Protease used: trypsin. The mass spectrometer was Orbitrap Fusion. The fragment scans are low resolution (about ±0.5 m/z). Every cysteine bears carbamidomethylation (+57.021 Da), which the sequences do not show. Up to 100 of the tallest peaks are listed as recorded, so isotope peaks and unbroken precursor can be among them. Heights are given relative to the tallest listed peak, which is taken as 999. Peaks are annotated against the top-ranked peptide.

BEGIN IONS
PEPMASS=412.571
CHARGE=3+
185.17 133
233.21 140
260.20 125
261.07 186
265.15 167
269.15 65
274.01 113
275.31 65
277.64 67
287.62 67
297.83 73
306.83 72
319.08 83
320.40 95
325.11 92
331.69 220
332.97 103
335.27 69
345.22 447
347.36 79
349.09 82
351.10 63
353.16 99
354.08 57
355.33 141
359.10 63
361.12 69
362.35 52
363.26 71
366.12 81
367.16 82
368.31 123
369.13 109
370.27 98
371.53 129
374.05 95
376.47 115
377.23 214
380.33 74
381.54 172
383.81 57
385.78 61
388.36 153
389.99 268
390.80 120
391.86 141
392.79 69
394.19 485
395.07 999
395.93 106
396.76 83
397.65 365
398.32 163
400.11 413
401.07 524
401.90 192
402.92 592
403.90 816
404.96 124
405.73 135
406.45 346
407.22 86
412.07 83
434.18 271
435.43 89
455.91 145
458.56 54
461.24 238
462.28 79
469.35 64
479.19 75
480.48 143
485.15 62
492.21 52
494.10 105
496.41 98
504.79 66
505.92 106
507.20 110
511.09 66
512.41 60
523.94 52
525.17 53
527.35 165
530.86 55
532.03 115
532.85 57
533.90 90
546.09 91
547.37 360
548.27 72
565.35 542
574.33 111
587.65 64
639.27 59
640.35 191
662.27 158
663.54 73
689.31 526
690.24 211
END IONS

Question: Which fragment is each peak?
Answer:
260.20 y2
461.24 y4
574.33 y5
689.31 y6
345.22 y6 2+
434.18 b4
547.37 b5
662.27 b6
331.69 b6 2+
388.36 b7 2+
462.28 y4 isotope
548.27 b5 isotope
690.24 y6 isotope

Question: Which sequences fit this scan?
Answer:
* KGFTLDINSLK	98%

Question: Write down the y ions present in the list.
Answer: y2, y4, y5 and y6.

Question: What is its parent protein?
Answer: Rhodanese domain-containing protein (KP509_04G103300, A0A8T2V3K7), residues 248 to 258.